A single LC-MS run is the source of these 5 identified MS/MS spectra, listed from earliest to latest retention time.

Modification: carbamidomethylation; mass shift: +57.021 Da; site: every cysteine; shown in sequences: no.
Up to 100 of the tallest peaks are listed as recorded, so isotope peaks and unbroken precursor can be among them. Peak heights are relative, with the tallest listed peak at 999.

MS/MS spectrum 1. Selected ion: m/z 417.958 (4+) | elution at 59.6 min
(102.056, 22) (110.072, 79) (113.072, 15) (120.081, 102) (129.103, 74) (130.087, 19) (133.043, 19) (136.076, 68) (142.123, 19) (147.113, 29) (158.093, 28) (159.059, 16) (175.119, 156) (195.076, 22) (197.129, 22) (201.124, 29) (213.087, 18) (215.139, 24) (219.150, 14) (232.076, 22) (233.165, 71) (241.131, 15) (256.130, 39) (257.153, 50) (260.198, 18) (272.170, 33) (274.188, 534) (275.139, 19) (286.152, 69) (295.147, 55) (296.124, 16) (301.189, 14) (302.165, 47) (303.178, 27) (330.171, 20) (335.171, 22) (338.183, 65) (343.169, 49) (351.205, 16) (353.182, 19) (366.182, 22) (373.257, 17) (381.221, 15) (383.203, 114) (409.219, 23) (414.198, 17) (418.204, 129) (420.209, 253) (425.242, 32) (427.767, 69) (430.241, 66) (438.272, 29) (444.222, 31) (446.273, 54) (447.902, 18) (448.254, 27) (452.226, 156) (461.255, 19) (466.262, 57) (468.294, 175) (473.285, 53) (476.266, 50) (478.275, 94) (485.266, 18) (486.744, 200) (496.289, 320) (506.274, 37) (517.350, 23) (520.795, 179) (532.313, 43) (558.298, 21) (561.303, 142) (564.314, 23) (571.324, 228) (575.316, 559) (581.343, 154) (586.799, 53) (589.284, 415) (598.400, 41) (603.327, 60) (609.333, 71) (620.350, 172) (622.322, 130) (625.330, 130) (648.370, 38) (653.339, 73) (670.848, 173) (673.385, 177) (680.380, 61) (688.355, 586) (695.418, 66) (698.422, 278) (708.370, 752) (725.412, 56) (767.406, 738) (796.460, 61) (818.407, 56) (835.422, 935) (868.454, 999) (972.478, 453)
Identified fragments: 110.072 imm(H), 120.081 imm(F), 133.043 a(1), 136.076 imm(Y), 158.093 y(1)-NH3, 175.119 y(1), 232.076 b(2), 256.130 internal PAS, 295.147 y(4)++, 338.183 y(2), 353.182 internal PPAS, 409.219 internal ASLH, 452.226 y(3), 486.744 y(7)++, 506.274 internal PASLH, 586.799 y(9)++, 589.284 y(4), 603.327 internal PPASLH, 622.322 y(10)++, 653.339 internal PASLHF, 670.848 y(11)++, 688.355 y(5), 835.422 y(6), 972.478 y(7)
Likeliest peptide: CAPPASLHFVHNYR
Est. probability: 0.99
Cleavages seen: 11 of 13

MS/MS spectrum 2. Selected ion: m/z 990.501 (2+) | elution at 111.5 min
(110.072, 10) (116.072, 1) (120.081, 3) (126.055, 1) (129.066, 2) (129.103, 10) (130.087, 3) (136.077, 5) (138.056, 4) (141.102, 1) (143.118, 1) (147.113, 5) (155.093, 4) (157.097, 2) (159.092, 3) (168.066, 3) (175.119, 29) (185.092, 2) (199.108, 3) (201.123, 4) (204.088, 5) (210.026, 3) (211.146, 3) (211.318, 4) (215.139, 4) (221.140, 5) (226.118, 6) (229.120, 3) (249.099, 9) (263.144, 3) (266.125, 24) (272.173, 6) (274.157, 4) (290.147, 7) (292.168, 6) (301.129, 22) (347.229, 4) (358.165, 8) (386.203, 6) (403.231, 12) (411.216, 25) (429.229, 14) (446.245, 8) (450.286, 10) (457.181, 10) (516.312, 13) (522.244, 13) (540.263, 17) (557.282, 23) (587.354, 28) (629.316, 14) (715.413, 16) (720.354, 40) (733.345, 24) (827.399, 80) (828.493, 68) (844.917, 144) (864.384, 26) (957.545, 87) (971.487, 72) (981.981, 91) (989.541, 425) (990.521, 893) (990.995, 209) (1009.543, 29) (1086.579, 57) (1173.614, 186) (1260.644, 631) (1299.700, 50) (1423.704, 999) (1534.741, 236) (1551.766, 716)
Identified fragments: 110.072 imm(H), 136.077 imm(Y), 175.119 y(1), 201.123 internal ID-CO, 229.120 internal ID, 266.125 internal HQ, 274.157 b(2)-H2O, 290.147 y(2), 292.168 b(2), 301.129 internal YH, 386.203 y(3)-NH3, 403.231 y(3), 411.216 b(3)-H2O, 429.229 b(3), 516.312 y(4), 540.263 b(4)-NH3, 557.282 b(4), 587.354 y(5), 715.413 y(6), 720.354 b(5), 828.493 y(7), 844.917 y(14)++, 957.545 y(8), 981.981 precursor-NH3++, 1086.579 y(9), 1173.614 y(10), 1260.644 y(11), 1423.704 y(12), 1534.741 y(13)-NH3, 1551.766 y(13)
Likeliest peptide: KYHQYSSEELQALIDR
Est. probability: 0.99
Cleavages seen: 14 of 15

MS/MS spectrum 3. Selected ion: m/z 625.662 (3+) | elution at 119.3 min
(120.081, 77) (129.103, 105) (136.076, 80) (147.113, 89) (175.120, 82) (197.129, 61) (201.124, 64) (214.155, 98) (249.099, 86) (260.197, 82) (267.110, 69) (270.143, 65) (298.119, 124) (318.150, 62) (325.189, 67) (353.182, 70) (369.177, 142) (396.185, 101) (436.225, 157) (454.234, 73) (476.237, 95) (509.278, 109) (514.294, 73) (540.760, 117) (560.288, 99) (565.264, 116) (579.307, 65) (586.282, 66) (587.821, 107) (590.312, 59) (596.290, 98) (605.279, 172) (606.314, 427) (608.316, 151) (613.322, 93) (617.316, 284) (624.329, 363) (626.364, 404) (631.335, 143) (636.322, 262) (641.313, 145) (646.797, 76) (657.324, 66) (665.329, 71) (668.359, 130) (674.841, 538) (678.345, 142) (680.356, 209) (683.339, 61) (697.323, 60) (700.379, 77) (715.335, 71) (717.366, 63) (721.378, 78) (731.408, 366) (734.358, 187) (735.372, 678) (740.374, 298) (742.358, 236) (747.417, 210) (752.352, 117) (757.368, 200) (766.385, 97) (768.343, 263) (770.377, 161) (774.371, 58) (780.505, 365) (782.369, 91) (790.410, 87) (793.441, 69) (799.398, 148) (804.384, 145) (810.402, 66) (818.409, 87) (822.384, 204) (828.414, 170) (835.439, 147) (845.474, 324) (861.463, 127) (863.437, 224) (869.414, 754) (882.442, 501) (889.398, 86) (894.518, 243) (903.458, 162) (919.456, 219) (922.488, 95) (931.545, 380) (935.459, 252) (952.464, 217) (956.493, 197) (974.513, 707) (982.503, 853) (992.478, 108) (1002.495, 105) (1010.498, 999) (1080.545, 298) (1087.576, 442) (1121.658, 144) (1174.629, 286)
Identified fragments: 129.103 y(1)-H2O, 147.113 y(1), 260.197 y(2), 396.185 b(4)-H2O, 509.278 b(5)-H2O, 579.307 y(10)-NH3++, 587.821 y(10)++, 631.335 y(11)++, 674.841 y(12)++, 683.339 b(7)-H2O, 731.408 y(13)++, 770.377 b(8)-H2O, 799.398 b(15)-H2O++, 845.474 y(7), 956.493 y(8)-H2O, 974.513 y(8), 1174.629 y(10)
Likeliest peptide: QADVLSSSLENDKDILK
Est. probability: 0.99
Cleavages seen: 8 of 16

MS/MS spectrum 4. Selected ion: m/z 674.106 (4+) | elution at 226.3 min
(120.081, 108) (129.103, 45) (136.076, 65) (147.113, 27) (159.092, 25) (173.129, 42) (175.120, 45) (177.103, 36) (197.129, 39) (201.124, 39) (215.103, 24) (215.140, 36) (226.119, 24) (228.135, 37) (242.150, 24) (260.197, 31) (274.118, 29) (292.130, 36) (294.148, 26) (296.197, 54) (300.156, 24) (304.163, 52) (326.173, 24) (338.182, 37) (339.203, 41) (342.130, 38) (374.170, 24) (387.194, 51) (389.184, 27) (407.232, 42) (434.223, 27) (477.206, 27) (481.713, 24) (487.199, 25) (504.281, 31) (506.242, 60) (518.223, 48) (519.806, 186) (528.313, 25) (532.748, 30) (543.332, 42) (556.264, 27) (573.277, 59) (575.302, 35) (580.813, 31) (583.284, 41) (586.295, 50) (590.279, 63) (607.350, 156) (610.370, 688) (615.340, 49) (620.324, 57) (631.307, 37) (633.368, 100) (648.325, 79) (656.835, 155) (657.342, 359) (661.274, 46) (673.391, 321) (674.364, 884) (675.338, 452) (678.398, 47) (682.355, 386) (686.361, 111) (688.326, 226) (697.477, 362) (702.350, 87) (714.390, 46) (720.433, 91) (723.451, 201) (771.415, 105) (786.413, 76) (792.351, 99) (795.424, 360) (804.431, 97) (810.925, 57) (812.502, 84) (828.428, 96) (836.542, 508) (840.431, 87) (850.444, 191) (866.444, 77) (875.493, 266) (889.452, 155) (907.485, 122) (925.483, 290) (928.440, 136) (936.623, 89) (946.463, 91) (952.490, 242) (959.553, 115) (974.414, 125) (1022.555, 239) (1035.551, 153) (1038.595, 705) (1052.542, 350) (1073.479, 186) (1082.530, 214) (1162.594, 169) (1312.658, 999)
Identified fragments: 120.081 imm(F), 129.103 y(1)-H2O, 147.113 y(1), 159.092 imm(W), 173.129 a(2), 201.124 b(2), 338.182 b(3), 519.806 y(9)++, 633.368 b(6), 697.477 y(6), 812.502 y(7), 875.493 b(8), 1022.555 b(9), 1038.595 y(9)
Likeliest peptide: TVHPVVLEFESSSGWPEDPLAIRK
Est. probability: 0.90
Cleavages seen: 9 of 23

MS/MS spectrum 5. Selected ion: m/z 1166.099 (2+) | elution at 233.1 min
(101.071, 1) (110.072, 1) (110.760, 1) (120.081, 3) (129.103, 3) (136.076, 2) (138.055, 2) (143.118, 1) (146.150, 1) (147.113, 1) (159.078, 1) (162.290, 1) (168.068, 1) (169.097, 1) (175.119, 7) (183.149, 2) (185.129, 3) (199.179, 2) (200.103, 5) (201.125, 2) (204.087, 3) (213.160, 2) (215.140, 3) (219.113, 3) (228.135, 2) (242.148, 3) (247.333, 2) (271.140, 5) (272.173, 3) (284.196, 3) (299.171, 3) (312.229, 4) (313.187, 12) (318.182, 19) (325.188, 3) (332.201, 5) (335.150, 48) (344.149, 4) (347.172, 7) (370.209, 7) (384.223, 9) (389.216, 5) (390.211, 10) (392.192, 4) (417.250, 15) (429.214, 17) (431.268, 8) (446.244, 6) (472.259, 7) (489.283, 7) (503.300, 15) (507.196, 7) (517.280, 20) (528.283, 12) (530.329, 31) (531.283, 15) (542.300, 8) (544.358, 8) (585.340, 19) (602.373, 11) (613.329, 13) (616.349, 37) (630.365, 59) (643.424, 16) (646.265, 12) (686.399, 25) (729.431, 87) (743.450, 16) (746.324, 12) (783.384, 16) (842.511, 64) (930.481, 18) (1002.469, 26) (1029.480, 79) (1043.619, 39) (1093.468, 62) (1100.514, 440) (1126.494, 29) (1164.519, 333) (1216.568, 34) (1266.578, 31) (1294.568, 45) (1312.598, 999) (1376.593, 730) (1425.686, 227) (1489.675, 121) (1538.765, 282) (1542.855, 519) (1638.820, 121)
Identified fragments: 101.071 imm(Q), 120.081 imm(F), 175.119 y(1), 185.129 b(2), 271.140 internal AQA, 312.229 internal VVL, 313.187 b(3), 318.182 internal AFV, 335.150 y(2), 347.172 internal QAF, 384.223 b(4), 417.250 internal AFVV, 507.196 y(4), 613.329 b(6)-NH3, 630.365 b(6), 729.431 b(7), 746.324 y(7)-CH4SO, 842.511 b(8), 1029.480 y(10)-CH4SO, 1093.468 y(10), 1100.514 y(11)-CH4SO, 1312.598 y(13)-CH4SO, 1376.593 y(13), 1425.686 y(14)-CH4SO, 1489.675 y(14), 1538.765 y(15)-CH4SO
Likeliest peptide: IAQAFVVLLPDAPSVGVM(+15.99)GDCR
Est. probability: 0.90
Cleavages seen: 11 of 21

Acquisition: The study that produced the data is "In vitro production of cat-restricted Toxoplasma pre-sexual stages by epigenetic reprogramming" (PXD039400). Species listed for the study: Homo sapiens and Toxoplasma gondii RH. Sample conditions: strain: RH AP2XII-1 mAID / AP2XI-2 mAID; material: infected human foreskin fibroblast cells; genotype: AP2XII-1 and AP2XI-2 conditional double knockdown (auxin-inducible degron); treatment: indole-3-acetic acid (AP2 depletion); time: 48 h; medium: DMEM with 10% fetal bovine serum. Digestion of the proteins employed trypsin. For these measurements the instrument was Q Exactive HF.